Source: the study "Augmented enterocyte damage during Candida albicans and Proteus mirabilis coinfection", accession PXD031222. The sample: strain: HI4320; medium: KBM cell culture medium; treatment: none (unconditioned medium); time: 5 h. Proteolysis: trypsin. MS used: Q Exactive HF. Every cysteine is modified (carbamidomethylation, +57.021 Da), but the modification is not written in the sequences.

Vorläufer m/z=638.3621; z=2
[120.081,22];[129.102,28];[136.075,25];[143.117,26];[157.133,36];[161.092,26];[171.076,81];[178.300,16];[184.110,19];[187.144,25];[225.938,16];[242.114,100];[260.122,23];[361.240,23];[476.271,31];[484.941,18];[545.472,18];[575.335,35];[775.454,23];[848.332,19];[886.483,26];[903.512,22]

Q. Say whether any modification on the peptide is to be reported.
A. No, none to report.

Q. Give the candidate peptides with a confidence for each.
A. TSAIQTVVDTLK
How sure: 0.99

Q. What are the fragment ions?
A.
ion	m/z
y(3)	361.24
y(4)	476.27
y(5)	575.34
y(7)	775.45
y(8)	903.51
b(3)	260.12
y(1)-H2O	129.10
y(8)-NH3	886.48
b(2)-H2O	171.08
b(3)-H2O	242.11
a(2)	161.09